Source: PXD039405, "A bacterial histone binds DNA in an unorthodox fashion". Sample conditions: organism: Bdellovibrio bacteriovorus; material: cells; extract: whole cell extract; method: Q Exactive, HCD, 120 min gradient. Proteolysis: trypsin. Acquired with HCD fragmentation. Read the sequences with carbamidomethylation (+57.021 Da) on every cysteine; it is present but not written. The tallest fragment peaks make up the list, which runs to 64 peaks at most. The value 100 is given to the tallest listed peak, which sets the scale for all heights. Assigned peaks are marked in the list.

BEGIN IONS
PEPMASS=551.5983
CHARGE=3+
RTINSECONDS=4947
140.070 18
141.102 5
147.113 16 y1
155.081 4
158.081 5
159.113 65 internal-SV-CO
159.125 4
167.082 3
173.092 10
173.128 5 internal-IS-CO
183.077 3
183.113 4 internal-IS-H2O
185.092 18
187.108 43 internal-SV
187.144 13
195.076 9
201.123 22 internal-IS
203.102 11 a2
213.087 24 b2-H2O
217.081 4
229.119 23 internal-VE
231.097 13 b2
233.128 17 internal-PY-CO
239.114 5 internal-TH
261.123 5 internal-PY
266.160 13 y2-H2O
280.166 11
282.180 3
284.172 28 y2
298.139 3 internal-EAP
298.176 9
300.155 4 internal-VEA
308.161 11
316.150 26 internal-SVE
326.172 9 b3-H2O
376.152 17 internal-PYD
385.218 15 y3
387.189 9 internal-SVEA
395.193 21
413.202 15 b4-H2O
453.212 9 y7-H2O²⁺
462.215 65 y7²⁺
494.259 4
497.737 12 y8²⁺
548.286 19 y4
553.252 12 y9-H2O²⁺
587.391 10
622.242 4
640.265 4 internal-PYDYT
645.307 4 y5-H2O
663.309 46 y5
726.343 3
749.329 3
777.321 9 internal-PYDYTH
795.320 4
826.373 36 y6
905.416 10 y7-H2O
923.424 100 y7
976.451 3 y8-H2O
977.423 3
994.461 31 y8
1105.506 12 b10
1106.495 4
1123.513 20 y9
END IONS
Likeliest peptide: ETISVEAPYDYTHK, confident, 99%
Modified residues: none; Molecular formula: C74H109N17O26; Precursor mass error: +0.1 ppm; Bond coverage: 10 of 13; Taxon: Bdellovibrio bacteriovorus; Precursor neutral mass: 1651.773 Da